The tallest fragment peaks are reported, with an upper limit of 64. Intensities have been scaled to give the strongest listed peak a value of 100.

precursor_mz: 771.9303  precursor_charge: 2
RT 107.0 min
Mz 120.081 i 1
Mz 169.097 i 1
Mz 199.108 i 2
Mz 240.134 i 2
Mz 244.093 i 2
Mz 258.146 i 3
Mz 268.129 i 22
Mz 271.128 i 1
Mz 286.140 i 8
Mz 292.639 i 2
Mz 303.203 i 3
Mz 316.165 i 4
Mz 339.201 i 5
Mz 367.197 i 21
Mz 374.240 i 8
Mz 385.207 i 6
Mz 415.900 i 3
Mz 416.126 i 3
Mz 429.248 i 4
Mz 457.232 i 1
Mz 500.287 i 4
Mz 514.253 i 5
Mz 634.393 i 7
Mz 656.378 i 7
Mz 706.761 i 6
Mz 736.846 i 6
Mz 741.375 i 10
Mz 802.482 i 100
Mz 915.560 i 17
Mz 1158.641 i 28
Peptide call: [Formyl]-IGSVENIPAFIAGVK
Estimated probability: 0.85
Could also be: none in contention
Modifications: formylation on the N-terminus | From protein: Citrate synthase (CHLRE_03g149100v5, A0A2K3DVJ7) | Protein positions: 321-335 | Organism: Chlamydomonas reinhardtii | Precursor neutral mass: 1541.846 Da | Order taken from the database: I1-G2, P8-A9, F10-I11, G13-K15
Peak annotations: {"y8": 802.482, "y11": 1158.641, "b3-H2O": 268.129, "b4-H2O": 367.197, "y9": 915.560, "b7": 741.375, "y4": 374.240, "b3": 286.140, "y6": 634.393, "b4": 385.207, "b5": 514.253, "int IPAF": 429.248, "int PAF": 316.165, "int PAFIA": 500.287, "y3": 303.203, "a3": 258.146, "int EN": 244.093, "b2": 199.108, "int PA": 169.097, "Imm-F": 120.081}

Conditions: This one is from Chlamydomonas reinhardtii. Recorded for this sample: material: cells, membrane-enriched pellet; treatment: UV-B; time: 16 h; medium: High Salt Medium. Peptides were produced with trypsin as the protease. Instrument for these spectra: Q Exactive HF.